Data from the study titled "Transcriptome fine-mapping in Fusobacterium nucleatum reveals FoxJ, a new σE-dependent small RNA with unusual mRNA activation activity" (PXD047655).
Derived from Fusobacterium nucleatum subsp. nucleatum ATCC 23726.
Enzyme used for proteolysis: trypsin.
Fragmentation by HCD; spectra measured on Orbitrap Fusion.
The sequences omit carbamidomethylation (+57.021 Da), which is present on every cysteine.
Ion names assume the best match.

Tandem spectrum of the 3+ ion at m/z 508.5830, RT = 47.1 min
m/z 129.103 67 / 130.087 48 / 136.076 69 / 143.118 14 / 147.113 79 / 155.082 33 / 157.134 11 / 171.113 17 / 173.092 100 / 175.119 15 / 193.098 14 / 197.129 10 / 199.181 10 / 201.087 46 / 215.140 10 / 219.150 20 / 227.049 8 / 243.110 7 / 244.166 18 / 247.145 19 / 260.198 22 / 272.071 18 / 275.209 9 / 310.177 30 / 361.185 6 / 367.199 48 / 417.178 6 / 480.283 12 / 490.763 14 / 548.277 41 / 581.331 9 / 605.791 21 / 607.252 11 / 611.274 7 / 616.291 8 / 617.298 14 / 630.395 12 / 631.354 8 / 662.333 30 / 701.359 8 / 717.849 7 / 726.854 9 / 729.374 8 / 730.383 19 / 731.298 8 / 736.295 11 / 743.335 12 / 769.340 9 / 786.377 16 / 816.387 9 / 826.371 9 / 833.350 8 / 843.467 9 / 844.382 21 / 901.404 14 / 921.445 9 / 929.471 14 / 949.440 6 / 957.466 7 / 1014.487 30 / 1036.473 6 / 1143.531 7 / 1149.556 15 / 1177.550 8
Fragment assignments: 147.113 -> y(1)+ +K | 310.177 -> y(2)+ +Y | 367.199 -> y(3)+ +G | 480.283 -> y(4)+ +I | 581.331 -> y(5)+ +T | 490.763 -> y(8)++ +RNE | 548.277 -> y(9)++ +D | 605.791 -> y(10)++ +D | 662.333 -> y(11)++ +L | 726.854 -> y(12)++ +E | 201.087 -> b(2)+ +AE | 129.103 -> y(1)-H2O+ | 130.087 -> y(1)-NH3+ | 717.849 -> y(12)-H2O++ | 173.092 -> a(2)+ | 143.118 -> IG-CO internal | 171.113 -> IG internal | 197.129 -> TI-H2O internal | 215.140 -> TI internal | 136.076 -> immonium Y
Leading candidate: AELDDRNETIGYK
Est. probability: 0.99
PTMs: none
Matched intensity: 56%
Backbone bonds with an ion: 10 of 12
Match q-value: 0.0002
From protein: Threonine--tRNA ligase (thrS, Q8RFS6)
Protein's organism: Fusobacterium nucleatum
Neutral mass: 1522.727 Da
Residues whose order the peaks leave open: R6-E8